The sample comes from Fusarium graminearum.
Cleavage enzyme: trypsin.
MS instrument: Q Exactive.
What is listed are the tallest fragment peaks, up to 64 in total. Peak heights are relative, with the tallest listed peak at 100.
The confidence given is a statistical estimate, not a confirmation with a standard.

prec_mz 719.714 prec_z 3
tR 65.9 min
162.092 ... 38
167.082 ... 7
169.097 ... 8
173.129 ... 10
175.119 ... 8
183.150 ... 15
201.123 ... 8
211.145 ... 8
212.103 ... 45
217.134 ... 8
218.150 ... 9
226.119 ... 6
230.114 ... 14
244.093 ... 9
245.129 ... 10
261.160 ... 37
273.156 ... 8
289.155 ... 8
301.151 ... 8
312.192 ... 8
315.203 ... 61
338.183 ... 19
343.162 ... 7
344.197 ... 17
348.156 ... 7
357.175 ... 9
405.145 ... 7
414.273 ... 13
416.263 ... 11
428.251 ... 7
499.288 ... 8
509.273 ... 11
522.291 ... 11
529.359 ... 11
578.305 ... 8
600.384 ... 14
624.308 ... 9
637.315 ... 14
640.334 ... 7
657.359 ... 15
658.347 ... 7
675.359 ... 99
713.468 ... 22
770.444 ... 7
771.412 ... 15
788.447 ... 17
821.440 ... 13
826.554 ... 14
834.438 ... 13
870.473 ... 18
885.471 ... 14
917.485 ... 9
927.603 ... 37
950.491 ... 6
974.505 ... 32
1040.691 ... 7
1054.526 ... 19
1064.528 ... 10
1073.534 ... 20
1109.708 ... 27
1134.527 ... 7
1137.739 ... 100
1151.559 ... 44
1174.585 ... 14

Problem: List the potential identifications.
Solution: LGN(+0.98)GLAPFVLTGMDIQDVPAK (95%)

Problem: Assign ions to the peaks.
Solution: 201.123 y(2)-17, 218.150 y(2), 315.203 y(3), 343.162 b(4), 414.273 y(4), 509.273 b(6)-18, 640.334 y(6)-17, 657.359 y(6), 770.444 y(7), 771.412 b(8), 870.473 b(9), 885.471 y(8), 1073.534 y(10), 1174.585 y(11)

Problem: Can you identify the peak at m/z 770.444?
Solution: What appears at m/z 770.444 is y(7), namely the last 7 residues (IQDVPAK), charge 1+.

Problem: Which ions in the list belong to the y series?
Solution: y2, y3, y4, y6, y7, y8, y10 and y11.

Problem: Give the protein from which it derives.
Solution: 2,5-diamino-6-ribosylamino-4(3H)-pyrimidinone 5'-phosphate reductase (FUG_LOCUS89377, A0A2H3HA70, Gibberella zeae), residues 123 to 143.

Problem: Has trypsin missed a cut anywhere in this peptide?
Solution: Missed sites: 0.